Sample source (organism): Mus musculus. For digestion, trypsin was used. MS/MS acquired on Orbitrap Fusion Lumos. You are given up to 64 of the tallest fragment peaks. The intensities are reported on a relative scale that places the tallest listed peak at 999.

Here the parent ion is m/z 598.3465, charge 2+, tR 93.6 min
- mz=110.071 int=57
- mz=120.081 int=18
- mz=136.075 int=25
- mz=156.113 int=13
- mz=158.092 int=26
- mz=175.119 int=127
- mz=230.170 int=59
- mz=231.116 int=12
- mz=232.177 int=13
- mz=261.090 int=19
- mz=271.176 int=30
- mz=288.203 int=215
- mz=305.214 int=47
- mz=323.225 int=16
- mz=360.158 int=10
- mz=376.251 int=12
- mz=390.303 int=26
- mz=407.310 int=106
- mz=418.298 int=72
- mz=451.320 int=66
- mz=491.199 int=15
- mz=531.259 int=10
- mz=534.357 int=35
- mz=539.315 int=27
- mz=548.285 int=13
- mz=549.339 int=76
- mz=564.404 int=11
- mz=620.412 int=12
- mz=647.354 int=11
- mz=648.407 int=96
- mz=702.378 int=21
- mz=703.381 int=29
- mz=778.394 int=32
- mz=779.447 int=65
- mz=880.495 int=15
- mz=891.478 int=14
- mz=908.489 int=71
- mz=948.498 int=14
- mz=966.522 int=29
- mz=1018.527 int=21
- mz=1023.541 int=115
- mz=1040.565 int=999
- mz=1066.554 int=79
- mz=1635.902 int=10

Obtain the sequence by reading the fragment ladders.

The 2+ precursor at m/z 598.3465 corresponds to a neutral mass of 1194.678 Da.

Starting from water plus a proton (19.018), the y series reads from the C-terminus:
y1 175.119: +156.101 = R
y2 288.203: +113.084 = L/I
y4 548.285: +260.082 = a mass that would fit E + M
y5 647.354: +99.069 = V
y6 778.394: +131.040 = M
Intact peptide (MH+) less the final y ion: 417.29 = L/I with the terminal +304.21

The b ions, taken from the N-terminus, build up from a proton (1.007):
b1 418.298: +417.291 = L/I with the terminal +304.21
b2 549.339: +131.041 = M
b3 648.407: +99.068 = V
b4 779.447: +131.040 = M
b5 908.489: +129.042 = E
Remaining mass between the last b ion and MH+ - H2O: 269.19 = a mass that would fit L/I + R

Record: peptide (tmtpro)-LMVMEIR, matched; mass 1194.679 Da, calculated. The mass differences alone cannot distinguish L from I.

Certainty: almost certain
Peak identities:
y1	175.119
y2	288.203
y4	548.285
y5	647.354
y6	778.394
b1	418.298
b2	549.339
b3	648.407
b4	779.447
b5	908.489
y1-NH3	158.092
y2-NH3	271.176
y4-NH3	531.259
a1	390.303
a3	620.412
a5	880.495
int(VME)	360.158
int(MVME)	491.199
intact tag	305.214